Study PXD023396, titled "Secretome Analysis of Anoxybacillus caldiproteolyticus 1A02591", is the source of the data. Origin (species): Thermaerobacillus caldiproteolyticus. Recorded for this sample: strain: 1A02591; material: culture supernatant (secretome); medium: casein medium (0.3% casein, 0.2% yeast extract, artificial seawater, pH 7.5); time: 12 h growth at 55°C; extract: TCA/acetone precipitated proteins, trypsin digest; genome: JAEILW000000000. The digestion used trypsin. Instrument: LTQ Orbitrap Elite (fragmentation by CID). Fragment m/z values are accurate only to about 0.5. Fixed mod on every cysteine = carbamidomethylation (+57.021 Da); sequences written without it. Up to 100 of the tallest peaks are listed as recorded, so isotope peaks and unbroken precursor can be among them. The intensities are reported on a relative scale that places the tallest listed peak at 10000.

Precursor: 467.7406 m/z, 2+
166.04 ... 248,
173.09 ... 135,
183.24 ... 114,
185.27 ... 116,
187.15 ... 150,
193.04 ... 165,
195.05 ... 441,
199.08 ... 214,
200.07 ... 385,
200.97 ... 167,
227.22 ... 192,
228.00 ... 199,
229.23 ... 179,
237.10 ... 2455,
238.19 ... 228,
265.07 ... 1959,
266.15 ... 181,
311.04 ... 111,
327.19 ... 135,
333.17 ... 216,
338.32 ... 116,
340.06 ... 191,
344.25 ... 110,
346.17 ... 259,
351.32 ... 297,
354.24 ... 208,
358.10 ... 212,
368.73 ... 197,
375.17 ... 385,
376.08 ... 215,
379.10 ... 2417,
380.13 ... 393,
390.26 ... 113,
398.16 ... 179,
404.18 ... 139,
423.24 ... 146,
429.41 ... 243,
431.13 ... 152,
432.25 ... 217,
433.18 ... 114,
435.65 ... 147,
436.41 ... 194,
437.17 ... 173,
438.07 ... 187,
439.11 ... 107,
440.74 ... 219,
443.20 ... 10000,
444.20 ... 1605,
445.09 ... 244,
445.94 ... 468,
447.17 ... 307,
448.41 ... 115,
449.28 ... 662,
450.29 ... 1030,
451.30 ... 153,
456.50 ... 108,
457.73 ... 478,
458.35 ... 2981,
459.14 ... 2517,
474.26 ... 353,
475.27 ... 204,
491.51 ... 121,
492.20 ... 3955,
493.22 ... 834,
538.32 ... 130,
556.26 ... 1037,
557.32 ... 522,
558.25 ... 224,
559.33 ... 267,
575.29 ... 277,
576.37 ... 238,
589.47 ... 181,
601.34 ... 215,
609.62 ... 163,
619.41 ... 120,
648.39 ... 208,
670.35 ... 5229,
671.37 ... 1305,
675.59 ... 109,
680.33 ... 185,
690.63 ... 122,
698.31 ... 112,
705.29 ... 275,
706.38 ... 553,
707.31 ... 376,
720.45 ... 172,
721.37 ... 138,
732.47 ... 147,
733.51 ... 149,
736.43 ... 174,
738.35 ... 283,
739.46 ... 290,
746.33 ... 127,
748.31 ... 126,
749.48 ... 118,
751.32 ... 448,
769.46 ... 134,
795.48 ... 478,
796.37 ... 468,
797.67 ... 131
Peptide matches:
#1 TYNIPGNR, 0.90
Mods: none | Formula: C40H63N13O13 | Theoretical neutral mass: 933.4668 Da | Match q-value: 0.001 | Source protein: Glucose-6-phosphate 1-dehydrogenase (zwf, A0A7V9Z3F2) | Protein positions: 107-114 | Protein's organism: Thermaerobacillus caldiproteolyticus | Precursor neutral mass: 933.467 Da | Stretches of unproven order: T1-Y2, G6-R8
What each peak is: 443.20 = y4; 670.35 = y6; 492.20 = b4; 237.10 = a2; 379.10 = b3; 265.07 = b2; 444.20 = y4 iso1; 671.37 = y6 iso1; 556.26 = y5; 493.22 = b4 iso1; 380.13 = b3 iso1; 474.26 = b4-18; 346.17 = y3